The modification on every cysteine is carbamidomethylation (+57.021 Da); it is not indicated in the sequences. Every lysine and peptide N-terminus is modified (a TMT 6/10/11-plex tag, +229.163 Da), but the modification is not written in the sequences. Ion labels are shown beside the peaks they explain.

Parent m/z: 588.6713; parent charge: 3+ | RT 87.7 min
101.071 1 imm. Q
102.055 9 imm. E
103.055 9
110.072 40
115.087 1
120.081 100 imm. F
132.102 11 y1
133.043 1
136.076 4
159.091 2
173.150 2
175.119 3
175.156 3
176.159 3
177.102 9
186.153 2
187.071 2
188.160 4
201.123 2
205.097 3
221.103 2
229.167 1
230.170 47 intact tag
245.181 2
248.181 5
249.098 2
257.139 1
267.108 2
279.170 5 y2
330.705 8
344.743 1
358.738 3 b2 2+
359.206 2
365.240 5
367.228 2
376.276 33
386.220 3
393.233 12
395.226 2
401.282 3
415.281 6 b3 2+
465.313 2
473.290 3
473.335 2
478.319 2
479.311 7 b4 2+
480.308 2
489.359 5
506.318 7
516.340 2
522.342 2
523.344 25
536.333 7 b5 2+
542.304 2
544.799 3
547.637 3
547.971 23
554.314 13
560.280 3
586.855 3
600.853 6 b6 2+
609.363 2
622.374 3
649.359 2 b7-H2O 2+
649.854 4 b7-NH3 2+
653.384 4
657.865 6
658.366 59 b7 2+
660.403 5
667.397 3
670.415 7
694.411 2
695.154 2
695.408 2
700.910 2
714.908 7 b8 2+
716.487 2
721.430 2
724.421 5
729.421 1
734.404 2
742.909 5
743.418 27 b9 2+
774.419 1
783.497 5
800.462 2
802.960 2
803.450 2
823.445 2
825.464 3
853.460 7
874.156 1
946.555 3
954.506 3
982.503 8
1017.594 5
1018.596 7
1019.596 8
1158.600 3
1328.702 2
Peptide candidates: {"EKLQNEDLGFL": "99%"}
Modifications: only the fixed ones
Theoretical neutral mass: 1762.9871 Da
Precursor mass error: +2.8 ppm
Explained intensity: 43%
Source protein: Complement factor B (CFB, P81187)
Location: 751-761
Protein's organism: Bos taurus
Observed mass: 1762.992 Da
Residues the ladder does not order: E1-K2

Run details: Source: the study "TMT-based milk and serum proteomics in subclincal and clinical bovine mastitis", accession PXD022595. The sample derives from Bos taurus. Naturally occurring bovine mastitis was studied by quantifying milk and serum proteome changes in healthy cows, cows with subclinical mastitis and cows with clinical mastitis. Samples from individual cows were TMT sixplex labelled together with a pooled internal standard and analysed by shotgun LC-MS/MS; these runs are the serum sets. Experimental condition: material: serum. Digested with trypsin. What were the spectra measured on? Q Exactive.